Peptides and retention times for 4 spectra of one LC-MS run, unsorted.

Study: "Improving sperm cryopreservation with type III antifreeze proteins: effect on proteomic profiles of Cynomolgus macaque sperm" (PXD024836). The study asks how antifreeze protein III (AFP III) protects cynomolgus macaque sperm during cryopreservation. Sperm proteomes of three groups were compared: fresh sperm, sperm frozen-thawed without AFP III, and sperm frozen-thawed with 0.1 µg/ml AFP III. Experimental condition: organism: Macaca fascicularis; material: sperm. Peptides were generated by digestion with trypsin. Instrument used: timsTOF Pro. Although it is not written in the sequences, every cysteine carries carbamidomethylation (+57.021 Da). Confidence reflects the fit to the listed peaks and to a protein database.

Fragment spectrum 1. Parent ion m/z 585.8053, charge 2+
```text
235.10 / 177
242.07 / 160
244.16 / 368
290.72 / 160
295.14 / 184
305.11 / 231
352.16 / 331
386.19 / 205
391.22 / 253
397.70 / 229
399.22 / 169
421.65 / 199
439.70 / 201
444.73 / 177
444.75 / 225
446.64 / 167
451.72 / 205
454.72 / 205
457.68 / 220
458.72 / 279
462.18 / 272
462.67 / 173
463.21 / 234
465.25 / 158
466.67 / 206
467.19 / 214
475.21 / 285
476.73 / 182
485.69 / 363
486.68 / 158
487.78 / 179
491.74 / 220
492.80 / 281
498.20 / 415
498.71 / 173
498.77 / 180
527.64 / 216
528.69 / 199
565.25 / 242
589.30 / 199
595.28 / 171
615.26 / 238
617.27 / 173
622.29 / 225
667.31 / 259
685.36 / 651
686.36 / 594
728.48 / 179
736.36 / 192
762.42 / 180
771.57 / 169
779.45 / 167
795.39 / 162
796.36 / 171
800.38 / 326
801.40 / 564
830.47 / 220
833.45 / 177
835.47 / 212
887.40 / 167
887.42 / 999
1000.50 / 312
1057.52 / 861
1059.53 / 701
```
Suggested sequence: IGLSDFFFPK (prob. 0.99)
Annotation:
```text
235.10 / 177 unassigned
242.07 / 160 unassigned
244.16 / 368 y2
290.72 / 160 unassigned
295.14 / 184 unassigned
305.11 / 231 unassigned
352.16 / 331 unassigned
386.19 / 205 unassigned
391.22 / 253 unassigned
397.70 / 229 unassigned
399.22 / 169 unassigned
421.65 / 199 unassigned
439.70 / 201 unassigned
444.73 / 177 unassigned
444.75 / 225 unassigned
446.64 / 167 unassigned
451.72 / 205 unassigned
454.72 / 205 unassigned
457.68 / 220 unassigned
458.72 / 279 unassigned
462.18 / 272 unassigned
462.67 / 173 unassigned
463.21 / 234 unassigned
465.25 / 158 unassigned
466.67 / 206 unassigned
467.19 / 214 unassigned
475.21 / 285 unassigned
476.73 / 182 unassigned
485.69 / 363 unassigned
486.68 / 158 unassigned
487.78 / 179 unassigned
491.74 / 220 y8-H2O(2+)
492.80 / 281 unassigned
498.20 / 415 unassigned
498.71 / 173 unassigned
498.77 / 180 unassigned
527.64 / 216 unassigned
528.69 / 199 unassigned
565.25 / 242 unassigned
589.30 / 199 unassigned
595.28 / 171 unassigned
615.26 / 238 unassigned
617.27 / 173 unassigned
622.29 / 225 unassigned
667.31 / 259 unassigned
685.36 / 651 y5
686.36 / 594 unassigned
728.48 / 179 unassigned
736.36 / 192 unassigned
762.42 / 180 unassigned
771.57 / 169 unassigned
779.45 / 167 unassigned
795.39 / 162 unassigned
796.36 / 171 unassigned
800.38 / 326 y6
801.40 / 564 unassigned
830.47 / 220 unassigned
833.45 / 177 unassigned
835.47 / 212 unassigned
887.40 / 167 unassigned
887.42 / 999 y7
1000.50 / 312 y8
1057.52 / 861 y9
1059.53 / 701 unassigned
```
Retention time: 73.7 min

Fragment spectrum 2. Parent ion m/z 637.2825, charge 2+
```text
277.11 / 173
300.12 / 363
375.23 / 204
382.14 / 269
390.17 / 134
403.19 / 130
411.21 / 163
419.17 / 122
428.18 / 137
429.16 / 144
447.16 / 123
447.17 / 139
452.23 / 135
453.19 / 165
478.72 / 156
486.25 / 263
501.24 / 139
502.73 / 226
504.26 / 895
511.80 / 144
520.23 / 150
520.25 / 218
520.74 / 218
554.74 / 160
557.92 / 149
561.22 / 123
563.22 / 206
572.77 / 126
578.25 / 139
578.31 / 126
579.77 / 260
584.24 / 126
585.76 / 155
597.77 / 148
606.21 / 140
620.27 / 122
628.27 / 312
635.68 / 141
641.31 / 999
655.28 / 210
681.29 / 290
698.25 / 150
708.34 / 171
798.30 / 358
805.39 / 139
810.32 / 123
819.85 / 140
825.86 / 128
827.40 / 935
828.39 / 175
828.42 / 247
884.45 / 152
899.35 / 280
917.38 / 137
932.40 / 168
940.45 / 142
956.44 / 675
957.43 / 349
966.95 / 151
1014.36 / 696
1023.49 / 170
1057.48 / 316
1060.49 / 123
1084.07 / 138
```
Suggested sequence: DTTEWHEDLK (prob. 0.99)
Annotation:
```text
277.11 / 173 unassigned
300.12 / 363 b3-H2O
375.23 / 204 y3
382.14 / 269 unassigned
390.17 / 134 unassigned
403.19 / 130 unassigned
411.21 / 163 unassigned
419.17 / 122 a4
428.18 / 137 unassigned
429.16 / 144 b4-H2O
447.16 / 123 unassigned
447.17 / 139 b4
452.23 / 135 unassigned
453.19 / 165 unassigned
478.72 / 156 y7(2+)
486.25 / 263 y4-H2O
501.24 / 139 unassigned
502.73 / 226 unassigned
504.26 / 895 y4
511.80 / 144 unassigned
520.23 / 150 unassigned
520.25 / 218 y8-H2O(2+)
520.74 / 218 y8-NH3(2+)
554.74 / 160 unassigned
557.92 / 149 unassigned
561.22 / 123 unassigned
563.22 / 206 unassigned
572.77 / 126 unassigned
578.25 / 139 unassigned
578.31 / 126 unassigned
579.77 / 260 y9(2+)
584.24 / 126 unassigned
585.76 / 155 unassigned
597.77 / 148 unassigned
606.21 / 140 unassigned
620.27 / 122 unassigned
628.27 / 312 parent-H2O(2+)
635.68 / 141 unassigned
641.31 / 999 y5
655.28 / 210 unassigned
681.29 / 290 unassigned
698.25 / 150 unassigned
708.34 / 171 unassigned
798.30 / 358 unassigned
805.39 / 139 unassigned
810.32 / 123 unassigned
819.85 / 140 unassigned
825.86 / 128 unassigned
827.40 / 935 y6
828.39 / 175 unassigned
828.42 / 247 unassigned
884.45 / 152 unassigned
899.35 / 280 b7
917.38 / 137 unassigned
932.40 / 168 unassigned
940.45 / 142 unassigned
956.44 / 675 y7
957.43 / 349 unassigned
966.95 / 151 unassigned
1014.36 / 696 b8
1023.49 / 170 unassigned
1057.48 / 316 y8
1060.49 / 123 unassigned
1084.07 / 138 unassigned
```
Retention time: 21.3 min

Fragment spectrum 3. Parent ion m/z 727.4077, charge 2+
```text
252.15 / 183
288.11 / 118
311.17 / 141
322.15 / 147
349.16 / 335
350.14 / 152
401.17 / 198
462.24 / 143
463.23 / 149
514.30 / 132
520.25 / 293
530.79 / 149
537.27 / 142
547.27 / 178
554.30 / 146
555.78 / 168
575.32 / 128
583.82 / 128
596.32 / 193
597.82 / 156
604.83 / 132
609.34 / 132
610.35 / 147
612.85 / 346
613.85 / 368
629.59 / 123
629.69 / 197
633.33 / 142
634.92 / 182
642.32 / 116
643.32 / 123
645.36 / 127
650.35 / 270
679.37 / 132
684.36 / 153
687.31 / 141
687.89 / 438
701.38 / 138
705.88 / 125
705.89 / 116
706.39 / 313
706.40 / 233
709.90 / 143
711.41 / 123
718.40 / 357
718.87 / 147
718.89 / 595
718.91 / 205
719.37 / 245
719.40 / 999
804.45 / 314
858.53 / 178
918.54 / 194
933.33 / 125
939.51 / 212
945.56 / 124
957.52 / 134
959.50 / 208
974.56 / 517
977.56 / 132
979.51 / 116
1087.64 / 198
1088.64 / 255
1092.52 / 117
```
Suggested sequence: QTHLGLPVFNTVK (prob. 0.99)
Annotation:
```text
252.15 / 183 unassigned
288.11 / 118 unassigned
311.17 / 141 unassigned
322.15 / 147 unassigned
349.16 / 335 b3-H2O
350.14 / 152 b3-NH3
401.17 / 198 unassigned
462.24 / 143 b4-H2O
463.23 / 149 b4-NH3
514.30 / 132 unassigned
520.25 / 293 b5-NH3
530.79 / 149 unassigned
537.27 / 142 b5
547.27 / 178 unassigned
554.30 / 146 b10(2+)
555.78 / 168 unassigned
575.32 / 128 unassigned
583.82 / 128 unassigned
596.32 / 193 b11-NH3(2+)
597.82 / 156 unassigned
604.83 / 132 b11(2+)
609.34 / 132 unassigned
610.35 / 147 unassigned
612.85 / 346 y11(2+)
613.85 / 368 unassigned
629.59 / 123 unassigned
629.69 / 197 unassigned
633.33 / 142 b6-NH3
634.92 / 182 unassigned
642.32 / 116 unassigned
643.32 / 123 unassigned
645.36 / 127 b12-H2O(2+)
650.35 / 270 b6
679.37 / 132 unassigned
684.36 / 153 unassigned
687.31 / 141 unassigned
687.89 / 438 unassigned
701.38 / 138 unassigned
705.88 / 125 unassigned
705.89 / 116 unassigned
706.39 / 313 unassigned
706.40 / 233 unassigned
709.90 / 143 unassigned
711.41 / 123 unassigned
718.40 / 357 parent-H2O(2+)
718.87 / 147 unassigned
718.89 / 595 parent-NH3(2+)
718.91 / 205 unassigned
719.37 / 245 unassigned
719.40 / 999 unassigned
804.45 / 314 y7
858.53 / 178 unassigned
918.54 / 194 unassigned
933.33 / 125 unassigned
939.51 / 212 unassigned
945.56 / 124 unassigned
957.52 / 134 y9-NH3
959.50 / 208 unassigned
974.56 / 517 y9
977.56 / 132 unassigned
979.51 / 116 unassigned
1087.64 / 198 y10
1088.64 / 255 y10 M+1
1092.52 / 117 unassigned
```
Retention time: 39.1 min

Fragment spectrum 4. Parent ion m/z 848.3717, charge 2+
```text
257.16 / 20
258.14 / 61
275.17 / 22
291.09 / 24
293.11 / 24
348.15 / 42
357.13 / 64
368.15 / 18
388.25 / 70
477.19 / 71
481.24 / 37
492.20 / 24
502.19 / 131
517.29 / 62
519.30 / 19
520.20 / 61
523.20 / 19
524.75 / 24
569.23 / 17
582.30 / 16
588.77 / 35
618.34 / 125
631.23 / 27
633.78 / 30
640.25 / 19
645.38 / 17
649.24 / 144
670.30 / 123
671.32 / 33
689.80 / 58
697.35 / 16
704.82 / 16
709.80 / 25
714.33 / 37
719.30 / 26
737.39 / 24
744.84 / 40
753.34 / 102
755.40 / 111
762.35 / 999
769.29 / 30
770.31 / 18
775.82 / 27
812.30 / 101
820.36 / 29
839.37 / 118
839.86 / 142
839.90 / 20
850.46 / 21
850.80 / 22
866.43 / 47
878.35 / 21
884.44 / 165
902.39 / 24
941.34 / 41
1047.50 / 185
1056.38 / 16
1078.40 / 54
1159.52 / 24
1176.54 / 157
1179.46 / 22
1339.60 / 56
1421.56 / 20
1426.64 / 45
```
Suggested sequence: GDPSYEYEHTELQK (prob. 0.99)
Annotation:
```text
257.16 / 20 y2-H2O
258.14 / 61 y2-NH3
275.17 / 22 y2
291.09 / 24 unassigned
293.11 / 24 int YE
348.15 / 42 int PSY
357.13 / 64 b4
368.15 / 18 int EHT
388.25 / 70 y3
477.19 / 71 int PSYE
481.24 / 37 int HTEL
492.20 / 24 a5
502.19 / 131 b5-H2O
517.29 / 62 y4
519.30 / 19 unassigned
520.20 / 61 b5
523.20 / 19 unassigned
524.75 / 24 unassigned
569.23 / 17 unassigned
582.30 / 16 unassigned
588.77 / 35 y9(2+)
618.34 / 125 y5
631.23 / 27 b6-H2O
633.78 / 30 unassigned
640.25 / 19 int PSYEY
645.38 / 17 unassigned
649.24 / 144 b6
670.30 / 123 y10(2+)
671.32 / 33 unassigned
689.80 / 58 unassigned
697.35 / 16 unassigned
704.82 / 16 y11-H2O(2+)
709.80 / 25 unassigned
714.33 / 37 unassigned
719.30 / 26 unassigned
737.39 / 24 y6-H2O
744.84 / 40 unassigned
753.34 / 102 y12-H2O(2+)
755.40 / 111 y6
762.35 / 999 y12(2+)
769.29 / 30 int PSYEYE
770.31 / 18 unassigned
775.82 / 27 unassigned
812.30 / 101 b7
820.36 / 29 unassigned
839.37 / 118 parent-H2O(2+)
839.86 / 142 parent-NH3(2+)
839.90 / 20 unassigned
850.46 / 21 unassigned
850.80 / 22 unassigned
866.43 / 47 y7-H2O
878.35 / 21 unassigned
884.44 / 165 y7
902.39 / 24 unassigned
941.34 / 41 b8
1047.50 / 185 y8
1056.38 / 16 unassigned
1078.40 / 54 b9
1159.52 / 24 y9-NH3
1176.54 / 157 y9
1179.46 / 22 b10
1339.60 / 56 y10
1421.56 / 20 b12
1426.64 / 45 y11
```
Retention time: 28.9 min